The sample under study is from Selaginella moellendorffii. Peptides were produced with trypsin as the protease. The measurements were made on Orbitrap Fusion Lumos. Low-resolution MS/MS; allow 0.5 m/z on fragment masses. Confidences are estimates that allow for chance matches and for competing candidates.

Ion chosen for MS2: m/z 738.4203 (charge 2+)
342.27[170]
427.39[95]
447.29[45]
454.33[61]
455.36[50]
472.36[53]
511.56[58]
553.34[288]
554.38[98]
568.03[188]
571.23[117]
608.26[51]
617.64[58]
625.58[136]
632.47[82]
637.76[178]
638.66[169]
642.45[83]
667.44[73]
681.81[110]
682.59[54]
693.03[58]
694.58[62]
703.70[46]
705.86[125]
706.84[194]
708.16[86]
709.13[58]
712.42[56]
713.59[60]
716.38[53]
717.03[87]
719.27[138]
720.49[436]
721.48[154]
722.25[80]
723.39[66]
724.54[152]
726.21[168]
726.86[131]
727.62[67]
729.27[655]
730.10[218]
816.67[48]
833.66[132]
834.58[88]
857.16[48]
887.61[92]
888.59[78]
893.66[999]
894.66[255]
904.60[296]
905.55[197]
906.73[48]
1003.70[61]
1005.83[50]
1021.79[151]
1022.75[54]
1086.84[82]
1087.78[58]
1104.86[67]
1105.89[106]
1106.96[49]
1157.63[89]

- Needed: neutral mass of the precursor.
  In daltons, 1474.826, from (m/z − 1.00728) × 2.

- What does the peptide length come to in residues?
  12 residues in total.

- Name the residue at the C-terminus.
  R, arginine.

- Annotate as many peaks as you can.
  342.27 = b3+ | 427.39 = a4+ | 511.56 = y8++ | 568.03 = y9++ | 625.58 = y10++ | 667.44 = y5+ | 729.27 = prec-H2O++ | 893.66 = y7+ | 894.66 = y7+ iso1 | 1003.70 = y8-H2O+ | 1021.79 = y8+ | 1022.75 = y8+ iso1

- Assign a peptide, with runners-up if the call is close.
  - ILDIKPEQVHQR (secure)

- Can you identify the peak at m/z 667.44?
  The ion y5+ gives the peak at m/z 667.44; it corresponds to the last 5 residues (QVHQR), charge 1+.

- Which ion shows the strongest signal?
  That peak, m/z 893.66, is y7+: the last 7 residues (PEQVHQR), charge 1+.

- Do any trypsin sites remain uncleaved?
  No.

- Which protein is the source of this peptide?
  fructose-bisphosphatase (SELMODRAFT_174833, D8RW89), residues 385 to 396 (shared; other genes: 1).